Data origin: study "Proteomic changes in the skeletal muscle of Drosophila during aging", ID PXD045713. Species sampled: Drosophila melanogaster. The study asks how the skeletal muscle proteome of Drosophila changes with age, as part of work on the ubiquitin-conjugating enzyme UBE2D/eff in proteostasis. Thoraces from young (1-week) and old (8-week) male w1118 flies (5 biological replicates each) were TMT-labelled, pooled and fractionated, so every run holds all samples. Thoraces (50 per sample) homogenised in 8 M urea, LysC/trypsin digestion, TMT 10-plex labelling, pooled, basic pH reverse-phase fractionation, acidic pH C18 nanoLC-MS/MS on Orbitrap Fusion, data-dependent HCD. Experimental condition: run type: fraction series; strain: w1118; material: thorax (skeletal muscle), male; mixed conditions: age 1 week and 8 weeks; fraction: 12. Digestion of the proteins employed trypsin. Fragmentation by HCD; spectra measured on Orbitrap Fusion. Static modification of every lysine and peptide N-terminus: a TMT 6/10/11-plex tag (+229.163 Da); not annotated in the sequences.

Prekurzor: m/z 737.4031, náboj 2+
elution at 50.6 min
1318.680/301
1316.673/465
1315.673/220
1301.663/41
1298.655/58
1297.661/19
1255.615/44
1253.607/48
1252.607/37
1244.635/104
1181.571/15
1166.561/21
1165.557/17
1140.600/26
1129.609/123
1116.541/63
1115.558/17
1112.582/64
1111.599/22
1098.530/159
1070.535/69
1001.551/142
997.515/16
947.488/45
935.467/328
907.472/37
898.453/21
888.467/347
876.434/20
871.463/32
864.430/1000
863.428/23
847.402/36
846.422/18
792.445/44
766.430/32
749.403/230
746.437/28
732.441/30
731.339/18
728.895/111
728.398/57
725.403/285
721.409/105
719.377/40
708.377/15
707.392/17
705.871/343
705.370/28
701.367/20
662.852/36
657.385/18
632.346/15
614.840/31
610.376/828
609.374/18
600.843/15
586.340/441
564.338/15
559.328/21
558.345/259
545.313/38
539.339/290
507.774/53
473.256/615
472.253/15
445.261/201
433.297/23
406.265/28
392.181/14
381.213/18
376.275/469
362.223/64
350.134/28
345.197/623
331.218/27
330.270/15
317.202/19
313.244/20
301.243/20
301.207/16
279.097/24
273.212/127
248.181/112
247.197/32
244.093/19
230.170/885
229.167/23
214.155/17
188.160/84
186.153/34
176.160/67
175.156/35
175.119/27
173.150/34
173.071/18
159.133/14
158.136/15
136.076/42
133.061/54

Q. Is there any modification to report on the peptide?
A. No, there is none to report.

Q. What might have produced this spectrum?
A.
1. DQLYDAYK (high, 99%)

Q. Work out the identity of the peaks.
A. y1 (376.275), y2 (539.339), y3 (610.376), y4 (725.403), y5 (888.467), y6 (1001.551), y7 (1129.609), b1 (345.197), b2 (473.256), b3 (586.340), b4 (749.403), b5 (864.430), b6 (935.467), b7 (1098.530), y4-H2O (707.392), y4-NH3 (708.377), y7-H2O (1111.599), y7-NH3 (1112.582), b5-H2O (846.422), b5-NH3 (847.402), a1 (317.202), a2 (445.261), a3 (558.345), a4 (721.409), a6 (907.472), a7 (1070.535), precursor-H2O 2+ (728.398), precursor-NH3 2+ (728.895), internal YD (279.097), internal YDA (350.134), internal LYD (392.181), imm. Y (136.076), tag ion (230.170)

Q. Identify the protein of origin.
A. Golgin-245 (Golgin245, Q9W1R3), residues 146 to 153.

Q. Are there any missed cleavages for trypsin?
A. There are none.

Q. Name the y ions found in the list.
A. y1, y2, y3, y4, y5, y6 and y7.